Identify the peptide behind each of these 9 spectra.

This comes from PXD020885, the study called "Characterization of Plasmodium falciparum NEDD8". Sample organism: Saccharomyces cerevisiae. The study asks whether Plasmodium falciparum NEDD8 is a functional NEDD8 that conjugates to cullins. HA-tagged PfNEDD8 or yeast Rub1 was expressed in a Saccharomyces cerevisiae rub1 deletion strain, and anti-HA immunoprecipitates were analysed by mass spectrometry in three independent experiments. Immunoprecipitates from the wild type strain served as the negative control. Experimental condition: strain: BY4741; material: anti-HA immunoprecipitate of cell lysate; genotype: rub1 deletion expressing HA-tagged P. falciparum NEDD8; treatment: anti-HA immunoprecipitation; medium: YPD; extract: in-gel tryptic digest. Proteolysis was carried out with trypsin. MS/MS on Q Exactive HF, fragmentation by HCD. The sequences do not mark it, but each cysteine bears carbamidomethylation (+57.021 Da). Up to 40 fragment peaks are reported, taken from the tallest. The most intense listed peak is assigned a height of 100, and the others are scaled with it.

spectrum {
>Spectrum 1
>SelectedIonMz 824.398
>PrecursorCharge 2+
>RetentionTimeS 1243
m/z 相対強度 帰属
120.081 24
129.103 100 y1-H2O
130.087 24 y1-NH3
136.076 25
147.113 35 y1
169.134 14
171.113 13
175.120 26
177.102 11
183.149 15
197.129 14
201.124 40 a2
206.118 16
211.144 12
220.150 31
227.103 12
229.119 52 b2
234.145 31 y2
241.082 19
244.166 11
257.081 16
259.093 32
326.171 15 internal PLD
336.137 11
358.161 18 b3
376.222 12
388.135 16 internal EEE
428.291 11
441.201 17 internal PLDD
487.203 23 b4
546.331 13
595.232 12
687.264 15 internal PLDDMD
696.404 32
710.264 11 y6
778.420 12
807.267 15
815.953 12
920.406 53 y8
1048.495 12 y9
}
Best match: VEEEIKPLDDMDSK
Probability: 99%

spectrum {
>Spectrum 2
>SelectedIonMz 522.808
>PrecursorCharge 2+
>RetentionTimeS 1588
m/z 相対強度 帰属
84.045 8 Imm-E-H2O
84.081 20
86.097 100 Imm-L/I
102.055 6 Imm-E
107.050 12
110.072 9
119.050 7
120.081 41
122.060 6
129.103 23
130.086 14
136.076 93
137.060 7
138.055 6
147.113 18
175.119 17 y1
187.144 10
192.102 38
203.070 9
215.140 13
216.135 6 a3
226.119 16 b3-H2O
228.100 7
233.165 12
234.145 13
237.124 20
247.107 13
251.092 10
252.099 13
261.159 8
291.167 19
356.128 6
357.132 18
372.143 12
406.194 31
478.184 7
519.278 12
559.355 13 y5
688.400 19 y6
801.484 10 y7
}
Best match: GSVIETLVAR
Probability: 90%

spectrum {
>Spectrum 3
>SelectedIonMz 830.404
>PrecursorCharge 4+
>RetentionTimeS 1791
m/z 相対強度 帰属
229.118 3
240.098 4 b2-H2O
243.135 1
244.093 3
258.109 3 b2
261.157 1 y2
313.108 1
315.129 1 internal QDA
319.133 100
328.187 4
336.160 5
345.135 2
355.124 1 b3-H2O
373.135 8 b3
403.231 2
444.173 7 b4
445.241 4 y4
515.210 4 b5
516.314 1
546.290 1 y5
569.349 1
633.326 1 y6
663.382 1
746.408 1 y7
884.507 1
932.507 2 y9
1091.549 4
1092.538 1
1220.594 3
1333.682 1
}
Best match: (ac)-SQDAAIAEQTPVEHLSAVDSASHSVLSTPSNK
Probability: 90%

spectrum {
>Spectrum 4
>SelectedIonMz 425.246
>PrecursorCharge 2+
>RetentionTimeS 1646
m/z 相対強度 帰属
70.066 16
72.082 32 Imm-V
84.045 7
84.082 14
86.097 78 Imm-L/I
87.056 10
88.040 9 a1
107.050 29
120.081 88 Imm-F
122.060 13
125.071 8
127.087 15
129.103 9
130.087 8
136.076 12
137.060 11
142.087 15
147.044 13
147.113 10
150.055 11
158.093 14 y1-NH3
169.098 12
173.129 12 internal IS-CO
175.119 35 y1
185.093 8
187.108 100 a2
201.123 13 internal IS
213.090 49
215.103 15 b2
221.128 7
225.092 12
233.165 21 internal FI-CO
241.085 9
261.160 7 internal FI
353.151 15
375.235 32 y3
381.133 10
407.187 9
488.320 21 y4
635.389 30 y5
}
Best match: DVFISLR
Probability: 95%

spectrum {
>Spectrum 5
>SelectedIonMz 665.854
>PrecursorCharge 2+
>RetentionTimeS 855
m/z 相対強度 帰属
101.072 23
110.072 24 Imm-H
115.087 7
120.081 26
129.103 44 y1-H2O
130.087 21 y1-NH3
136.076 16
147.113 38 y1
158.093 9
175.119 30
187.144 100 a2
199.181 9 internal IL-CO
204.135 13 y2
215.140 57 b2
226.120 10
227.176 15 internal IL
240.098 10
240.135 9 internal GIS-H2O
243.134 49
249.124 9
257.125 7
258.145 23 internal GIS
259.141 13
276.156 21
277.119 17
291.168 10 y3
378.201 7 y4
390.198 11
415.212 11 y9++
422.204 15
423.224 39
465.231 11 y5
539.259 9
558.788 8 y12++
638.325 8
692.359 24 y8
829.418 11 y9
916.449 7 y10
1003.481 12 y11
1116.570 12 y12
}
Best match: TILSSHGGISSSGK
Probability: 99%

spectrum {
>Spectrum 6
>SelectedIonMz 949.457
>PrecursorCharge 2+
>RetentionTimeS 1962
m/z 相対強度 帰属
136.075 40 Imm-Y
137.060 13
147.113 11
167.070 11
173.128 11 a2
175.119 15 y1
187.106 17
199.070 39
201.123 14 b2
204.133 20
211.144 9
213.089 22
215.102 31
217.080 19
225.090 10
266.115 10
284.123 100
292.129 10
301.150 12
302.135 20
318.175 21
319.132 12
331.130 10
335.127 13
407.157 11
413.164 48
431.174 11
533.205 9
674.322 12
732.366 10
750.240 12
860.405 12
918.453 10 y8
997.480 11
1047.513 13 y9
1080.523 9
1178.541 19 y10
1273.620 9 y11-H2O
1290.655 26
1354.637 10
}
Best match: SLYQDLMENSTVEVNR
Probability: 90%

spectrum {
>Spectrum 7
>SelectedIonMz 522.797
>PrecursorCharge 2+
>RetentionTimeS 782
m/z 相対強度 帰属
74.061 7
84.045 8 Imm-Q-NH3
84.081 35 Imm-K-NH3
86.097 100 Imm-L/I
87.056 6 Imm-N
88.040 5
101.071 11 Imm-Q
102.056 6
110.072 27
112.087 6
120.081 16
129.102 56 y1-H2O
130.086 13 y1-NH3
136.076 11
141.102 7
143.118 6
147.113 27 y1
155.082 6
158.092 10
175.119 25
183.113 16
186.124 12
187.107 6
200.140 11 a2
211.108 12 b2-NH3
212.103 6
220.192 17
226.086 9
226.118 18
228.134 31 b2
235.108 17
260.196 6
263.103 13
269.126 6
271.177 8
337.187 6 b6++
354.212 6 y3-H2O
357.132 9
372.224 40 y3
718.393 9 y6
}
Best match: LNVSMKPQK
Probability: 99%

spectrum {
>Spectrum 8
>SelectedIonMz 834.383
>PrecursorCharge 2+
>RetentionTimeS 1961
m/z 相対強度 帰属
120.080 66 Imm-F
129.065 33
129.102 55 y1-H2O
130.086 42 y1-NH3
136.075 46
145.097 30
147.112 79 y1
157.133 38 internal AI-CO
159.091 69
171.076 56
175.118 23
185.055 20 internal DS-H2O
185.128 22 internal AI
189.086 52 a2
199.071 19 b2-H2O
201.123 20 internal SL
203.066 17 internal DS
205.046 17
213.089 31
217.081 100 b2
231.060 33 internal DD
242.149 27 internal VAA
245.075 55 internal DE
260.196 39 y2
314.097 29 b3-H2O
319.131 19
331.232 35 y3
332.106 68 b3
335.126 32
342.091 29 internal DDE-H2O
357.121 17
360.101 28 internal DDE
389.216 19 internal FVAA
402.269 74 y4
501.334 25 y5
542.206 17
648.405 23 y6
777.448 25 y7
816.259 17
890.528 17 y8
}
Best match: TDDEDDSLEFVAAIK
Probability: 99%

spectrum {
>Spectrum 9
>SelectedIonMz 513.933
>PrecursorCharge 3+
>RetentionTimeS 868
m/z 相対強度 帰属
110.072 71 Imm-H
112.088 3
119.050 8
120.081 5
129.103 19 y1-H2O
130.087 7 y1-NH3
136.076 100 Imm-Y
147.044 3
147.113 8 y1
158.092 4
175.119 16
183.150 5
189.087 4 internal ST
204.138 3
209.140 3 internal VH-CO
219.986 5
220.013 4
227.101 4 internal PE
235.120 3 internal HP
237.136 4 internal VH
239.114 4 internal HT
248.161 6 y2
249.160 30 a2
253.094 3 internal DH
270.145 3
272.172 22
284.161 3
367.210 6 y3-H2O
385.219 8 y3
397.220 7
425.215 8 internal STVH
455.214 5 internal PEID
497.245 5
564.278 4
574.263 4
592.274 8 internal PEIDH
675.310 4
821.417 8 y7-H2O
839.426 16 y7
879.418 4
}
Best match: YISTVHPEIDHTK
Probability: 90%